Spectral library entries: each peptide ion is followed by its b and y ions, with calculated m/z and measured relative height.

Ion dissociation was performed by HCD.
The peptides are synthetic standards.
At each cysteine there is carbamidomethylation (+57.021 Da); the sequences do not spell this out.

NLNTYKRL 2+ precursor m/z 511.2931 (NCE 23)
(132.102 23) (y(1)); (228.134 44) (b(2));
(288.203 10) (y(2)); (342.177 5) (b(3));
(397.730 47) (y(6) 2+); (416.298 8) (y(3));
(445.746 24) (b(7) 2+); (454.272 38) (y(7) 2+);
(579.361 15) (y(4)); (680.409 35) (y(5));
(794.452 100) (y(6))

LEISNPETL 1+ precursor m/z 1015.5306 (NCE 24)
(233.150 1) (y(2)); (243.134 4) (b(2));
(356.218 6) (b(3)); (362.192 1) (y(3));
(443.250 2) (b(4)); (459.245 100) (y(4));
(557.293 26) (b(5)); (573.288 16) (y(5));
(654.346 4) (b(6)); (660.320 11) (y(6));
(773.404 9) (y(7)); (783.388 15) (b(7));
(884.436 21) (b(8)); (902.447 1) (y(8))

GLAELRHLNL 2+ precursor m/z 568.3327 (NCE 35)
(132.102 6) (y(1)); (171.113 67) (b(2));
(242.150 24) (b(3)); (246.145 21) (y(2));
(359.229 3) (y(3)); (371.193 9) (b(4));
(383.240 2) (y(6) 2+); (389.222 30) (b(7) 2+);
(445.764 20) (b(8) 2+); (447.761 5) (y(7) 2+);
(483.280 24) (y(8) 2+); (484.277 2) (b(5));
(496.288 11) (y(4)); (502.785 36) (b(9) 2+);
(539.822 4) (y(9) 2+); (640.378 37) (b(6));
(652.389 35) (y(5)); (765.473 52) (y(6));
(777.437 64) (b(7)); (890.521 22) (b(8));
(894.516 49) (y(7)); (965.553 100) (y(8));
(1004.564 4) (b(9))